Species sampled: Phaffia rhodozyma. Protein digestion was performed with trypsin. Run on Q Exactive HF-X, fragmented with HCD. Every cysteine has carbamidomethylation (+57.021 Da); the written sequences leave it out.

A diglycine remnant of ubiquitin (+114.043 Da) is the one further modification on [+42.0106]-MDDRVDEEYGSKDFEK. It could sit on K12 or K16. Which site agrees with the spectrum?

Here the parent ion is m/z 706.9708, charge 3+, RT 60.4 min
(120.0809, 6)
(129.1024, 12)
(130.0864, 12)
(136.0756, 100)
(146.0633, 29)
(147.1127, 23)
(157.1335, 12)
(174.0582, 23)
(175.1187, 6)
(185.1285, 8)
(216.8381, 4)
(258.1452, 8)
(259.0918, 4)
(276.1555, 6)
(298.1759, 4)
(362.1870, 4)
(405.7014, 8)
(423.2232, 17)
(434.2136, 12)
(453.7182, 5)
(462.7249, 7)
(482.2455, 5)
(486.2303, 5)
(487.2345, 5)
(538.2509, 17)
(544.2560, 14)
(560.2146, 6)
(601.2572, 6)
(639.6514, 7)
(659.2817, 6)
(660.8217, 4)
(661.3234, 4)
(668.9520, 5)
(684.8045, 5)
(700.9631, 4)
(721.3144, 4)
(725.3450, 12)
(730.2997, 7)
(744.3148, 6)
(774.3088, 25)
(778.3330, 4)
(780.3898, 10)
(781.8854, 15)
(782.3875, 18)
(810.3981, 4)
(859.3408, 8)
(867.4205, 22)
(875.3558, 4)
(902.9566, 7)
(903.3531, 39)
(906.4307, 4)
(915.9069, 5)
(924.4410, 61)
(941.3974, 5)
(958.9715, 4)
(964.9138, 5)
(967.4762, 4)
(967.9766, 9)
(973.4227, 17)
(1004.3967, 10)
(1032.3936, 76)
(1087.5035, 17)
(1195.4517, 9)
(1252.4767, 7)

The residue carrying it is K12: [+42.0106]-MDDRVDEEYGSK[+114.0429]DFEK. The evidence from y1 at 147.1127, y3 at 423.2232 and y4 at 538.2509 fits K12 and not K16.

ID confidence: 0.99
Peak labels: 147.11 y1; 276.16 y2; 423.22 y3; 538.25 y4; 780.39 y5; 867.42 y6; 434.21 y6++; 924.44 y7; 462.72 y7++; 1087.50 y8; 544.26 y8++; 915.91 y14++; 973.42 y15++; 174.06 b1; 560.21 b4; 659.28 b5; 774.31 b6; 903.35 b7; 1032.39 b8; 1195.45 b9; 1252.48 b10; 129.10 y1-H2O; 130.09 y1-NH3; 258.15 y2-H2O; 906.43 y7-H2O; 453.72 y7-H2O++; 964.91 y15-NH3++; 146.06 a1; 875.36 a7; 1004.40 a8; 700.96 parent-H2O+++; 259.09 int. EE; 486.23 int. DDRV; 120.08 immonium F; 136.08 immonium Y